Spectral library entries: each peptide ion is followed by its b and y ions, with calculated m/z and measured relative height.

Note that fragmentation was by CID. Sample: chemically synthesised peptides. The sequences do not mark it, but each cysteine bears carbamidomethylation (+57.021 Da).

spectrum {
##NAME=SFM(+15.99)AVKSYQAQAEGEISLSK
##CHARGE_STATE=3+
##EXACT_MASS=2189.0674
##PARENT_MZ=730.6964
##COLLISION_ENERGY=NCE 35
Ion m/z	norm. int.	Ion
234.145	7	y_2
235.108	1	b_2
274.176	4	y_5++
347.229	8	y_3
382.143	4	b_3
384.191	1	b_7++
434.261	17	y_4
453.180	5	b_4
467.248	2	y_9++
531.277	13	y_10++
547.345	15	y_5
552.249	18	b_5
565.271	15	b_10++
566.796	16	y_11++
629.300	34	b_11++
630.825	22	y_12++
664.819	75	b_12++
676.388	16	y_6
680.344	15	b_6
712.357	100	y_13++
733.409	4	y_7
755.873	10	y_14++
767.376	3	b_7
819.920	33	y_15++
822.372	21	b_15++
862.452	34	y_8
869.455	17	y_16++
878.914	22	b_16++
904.973	24	y_17++
922.430	9	b_17++
930.439	11	b_8
933.489	41	y_9
978.491	12	y_18++
978.972	27	b_18++
1022.488	23	b_19++
1058.498	18	b_9
1061.547	9	y_10
1129.535	14	b_10
1132.584	8	y_11
1257.593	1	b_11
1260.643	2	y_12
}

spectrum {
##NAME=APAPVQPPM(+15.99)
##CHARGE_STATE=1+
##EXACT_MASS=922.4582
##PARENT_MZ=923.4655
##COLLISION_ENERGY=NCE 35
Ion m/z	norm. int.	Ion
263.106	6	y_2
337.187	2	b_4
360.159	100	y_3
436.255	2	b_5
488.217	12	y_4
564.314	81	b_6
587.286	1	y_5
661.367	11	b_7
684.339	76	y_6
755.376	16	y_7
758.420	6	b_8
852.428	3	y_8
}

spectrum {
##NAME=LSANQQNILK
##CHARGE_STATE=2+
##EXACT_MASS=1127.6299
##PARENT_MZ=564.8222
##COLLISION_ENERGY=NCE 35
Ion m/z	norm. int.	Ion
201.123	14	b_2
260.197	53	y_2
272.160	2	b_3
308.195	1	y_5++
372.224	6	y_6++
373.281	20	y_3
386.203	15	b_4
429.246	16	y_7++
464.764	100	y_8++
487.324	54	y_4
508.280	62	y_9++
514.262	15	b_5
615.382	67	y_5
642.321	9	b_6
743.441	54	y_6
756.363	8	b_7
857.484	72	y_7
869.448	26	b_8
928.521	88	y_8
982.532	27	b_9
1015.553	22	y_9
}